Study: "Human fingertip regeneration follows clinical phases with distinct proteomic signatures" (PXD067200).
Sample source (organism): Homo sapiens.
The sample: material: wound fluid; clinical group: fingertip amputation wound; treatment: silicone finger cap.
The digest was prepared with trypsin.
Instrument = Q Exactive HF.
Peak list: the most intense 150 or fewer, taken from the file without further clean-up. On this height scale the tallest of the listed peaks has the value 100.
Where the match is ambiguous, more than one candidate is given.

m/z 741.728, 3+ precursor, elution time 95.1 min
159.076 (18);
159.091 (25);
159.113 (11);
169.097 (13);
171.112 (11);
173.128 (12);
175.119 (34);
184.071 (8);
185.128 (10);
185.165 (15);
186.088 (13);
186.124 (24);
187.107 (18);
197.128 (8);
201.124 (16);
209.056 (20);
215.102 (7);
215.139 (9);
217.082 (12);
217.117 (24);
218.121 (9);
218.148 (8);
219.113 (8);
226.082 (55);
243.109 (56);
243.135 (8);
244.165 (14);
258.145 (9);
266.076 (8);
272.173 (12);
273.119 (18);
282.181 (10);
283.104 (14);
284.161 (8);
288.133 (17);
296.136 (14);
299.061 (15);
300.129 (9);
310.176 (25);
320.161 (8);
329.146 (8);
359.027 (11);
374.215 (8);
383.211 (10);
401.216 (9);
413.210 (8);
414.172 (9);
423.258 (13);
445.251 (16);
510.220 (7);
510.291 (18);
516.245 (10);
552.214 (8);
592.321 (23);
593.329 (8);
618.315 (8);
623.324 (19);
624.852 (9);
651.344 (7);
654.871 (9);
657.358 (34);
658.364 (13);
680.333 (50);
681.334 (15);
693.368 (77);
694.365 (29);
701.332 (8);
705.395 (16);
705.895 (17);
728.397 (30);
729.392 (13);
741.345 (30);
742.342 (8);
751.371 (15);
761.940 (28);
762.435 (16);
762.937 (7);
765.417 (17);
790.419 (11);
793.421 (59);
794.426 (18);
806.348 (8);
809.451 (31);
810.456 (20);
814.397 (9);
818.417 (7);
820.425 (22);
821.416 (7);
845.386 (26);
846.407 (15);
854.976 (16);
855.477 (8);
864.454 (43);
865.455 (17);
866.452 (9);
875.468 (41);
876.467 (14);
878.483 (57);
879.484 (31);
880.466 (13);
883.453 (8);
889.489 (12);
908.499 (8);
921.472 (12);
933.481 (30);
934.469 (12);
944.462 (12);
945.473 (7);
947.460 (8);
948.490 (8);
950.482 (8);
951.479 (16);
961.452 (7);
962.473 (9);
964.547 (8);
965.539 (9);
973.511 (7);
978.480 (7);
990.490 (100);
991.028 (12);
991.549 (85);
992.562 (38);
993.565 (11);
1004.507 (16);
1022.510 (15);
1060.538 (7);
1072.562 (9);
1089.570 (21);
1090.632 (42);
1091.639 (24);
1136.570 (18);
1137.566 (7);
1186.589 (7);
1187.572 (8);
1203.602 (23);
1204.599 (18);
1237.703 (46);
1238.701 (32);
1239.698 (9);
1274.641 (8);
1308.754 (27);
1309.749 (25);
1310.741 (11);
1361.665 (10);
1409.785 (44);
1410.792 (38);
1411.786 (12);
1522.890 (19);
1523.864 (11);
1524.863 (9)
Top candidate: NQGNTWLTAFVLK(cam)TFAQAR
Estimated probability: 90%
Lower-ranked matches: none found
PTMs: carbamidomethylation on K13; Elemental formula: C101H155N29O28; Cleavages seen: 16 of 18
Ions assigned: 991.55 is y8; 693.37 is y6; 878.48 is y7; 243.11 is b2; 226.08 is b2-17; 1237.70 is y10; 1409.79 is y12; 1090.63 is y9; 1410.79 is y12 M+1; 175.12 is y1; 1238.70 is y10 M+1; 879.48 is y7 M+1; 761.94 is y13^2+; 1308.75 is y11; 159.09 is imm. W; 1309.75 is y11 M+1; 1091.64 is y9 M+1; 592.32 is y5; 1522.89 is y13; 273.12 is internal-GNT; 705.90 is y12^2+ M+1; 705.40 is y12^2+; 445.25 is y4; 762.44 is y13^2+ M+1; 854.98 is y14^2+; 283.10 is b3-17; 991.03 is y17^2+; 1411.79 is y12 M+2; 654.87 is y11^2+; 1239.70 is y10 M+2; 814.40 is b7; 401.22 is internal-TWL; 300.13 is b3; 414.17 is b4; 855.48 is y14^2+ M+1; 593.33 is y5 M+1; 320.16 is internal-TAF; 374.22 is y3; 762.94 is y13^2+ M+2